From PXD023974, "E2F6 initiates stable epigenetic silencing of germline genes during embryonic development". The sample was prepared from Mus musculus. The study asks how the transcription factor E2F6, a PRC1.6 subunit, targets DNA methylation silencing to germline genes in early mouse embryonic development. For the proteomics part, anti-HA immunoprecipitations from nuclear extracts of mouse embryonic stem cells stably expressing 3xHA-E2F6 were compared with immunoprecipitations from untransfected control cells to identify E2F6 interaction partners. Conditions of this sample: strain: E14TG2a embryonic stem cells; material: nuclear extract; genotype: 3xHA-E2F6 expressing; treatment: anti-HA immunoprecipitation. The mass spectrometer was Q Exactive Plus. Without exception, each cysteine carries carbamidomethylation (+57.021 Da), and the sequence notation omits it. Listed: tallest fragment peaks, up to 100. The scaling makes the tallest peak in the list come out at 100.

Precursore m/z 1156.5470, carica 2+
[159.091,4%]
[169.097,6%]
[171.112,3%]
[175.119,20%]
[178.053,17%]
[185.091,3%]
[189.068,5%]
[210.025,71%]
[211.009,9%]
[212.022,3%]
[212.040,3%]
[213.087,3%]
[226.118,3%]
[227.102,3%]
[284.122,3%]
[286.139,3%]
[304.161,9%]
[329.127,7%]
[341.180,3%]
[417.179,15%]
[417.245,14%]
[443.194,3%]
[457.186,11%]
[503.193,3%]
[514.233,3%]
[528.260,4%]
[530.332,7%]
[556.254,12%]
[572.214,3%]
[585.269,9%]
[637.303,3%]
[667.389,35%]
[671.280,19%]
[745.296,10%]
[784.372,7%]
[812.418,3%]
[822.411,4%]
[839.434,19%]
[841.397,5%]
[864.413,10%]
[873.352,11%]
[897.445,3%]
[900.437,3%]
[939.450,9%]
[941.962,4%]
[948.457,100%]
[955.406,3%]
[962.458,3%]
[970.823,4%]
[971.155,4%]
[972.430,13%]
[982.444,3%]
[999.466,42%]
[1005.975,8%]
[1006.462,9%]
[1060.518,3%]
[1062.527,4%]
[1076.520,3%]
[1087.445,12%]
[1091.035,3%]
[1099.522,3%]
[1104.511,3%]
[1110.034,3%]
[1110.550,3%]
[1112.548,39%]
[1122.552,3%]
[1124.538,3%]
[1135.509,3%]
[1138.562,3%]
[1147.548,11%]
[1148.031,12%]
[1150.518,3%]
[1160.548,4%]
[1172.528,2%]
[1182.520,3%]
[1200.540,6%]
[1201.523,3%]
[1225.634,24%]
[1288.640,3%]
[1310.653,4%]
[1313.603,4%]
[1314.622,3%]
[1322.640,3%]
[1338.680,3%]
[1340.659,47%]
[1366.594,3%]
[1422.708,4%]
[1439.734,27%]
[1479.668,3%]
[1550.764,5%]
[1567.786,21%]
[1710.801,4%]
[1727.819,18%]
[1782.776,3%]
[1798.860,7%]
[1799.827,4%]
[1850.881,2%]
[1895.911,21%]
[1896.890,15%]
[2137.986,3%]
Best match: MGLDPACQVDIICGDHLLER
Match probability: 99%
Modified residues: only the fixed ones
Chemical formula: C96H158N28O32S3
Monoisotopic mass: 2311.0759 Da
Precursor mass error: +1.5 ppm
Protein: Polycomb group RING finger protein 6 (Pcgf6, Q99NA9)
Position in protein: 299-318
Protein's organism: Mus musculus
Observed mass: 2311.079 Da
Residues the ladder does not order: G14-D15
Peaks accounted for: 175.119 is y1+, 304.161 is y2+, 417.245 is y3+, 530.332 is y4+, 667.389 is y5+, 839.434 is y7+, 999.466 is y8+, 1112.548 is y9+, 1225.634 is y10+, 1340.659 is y11+, 1439.734 is y12+, 1567.786 is y13+, 1727.819 is y14+, 864.413 is y14++, 1798.860 is y15+, 1005.975 is y17++, 1062.527 is y18++, 1091.035 is y19++, 189.068 is b2+, 417.179 is b4+, 514.233 is b5+, 585.269 is b6+, 745.296 is b7+, 873.352 is b8+, 972.430 is b9+, 1087.445 is b10+, 1200.540 is b11+, 1313.603 is b12+, 1782.776 is b16+, 2137.986 is b19+, 822.411 is y7-NH3+, 982.444 is y8-NH3+, 1322.640 is y11-H2O+, 1422.708 is y12-NH3+, 1550.764 is y13-NH3+, 1710.801 is y14-NH3+, 955.406 is b9-NH3+, 1182.520 is b11-H2O+, 1172.528 is a11+, 1147.548 is parent-H2O++, 1148.031 is parent-NH3++, 169.097 is internal-PA, 171.112 is internal-GL, 185.091 is internal-DP-CO, 213.087 is internal-DP, 284.122 is internal-DPA, 286.139 is internal-GLD, 329.127 is internal-PAC, 457.186 is internal-PACQ, 503.193 is internal-CQVD, 556.254 is internal-PACQV, 671.280 is internal-PACQVD, 1006.462 is y17++ M+1, 1314.622 is b12+ M+1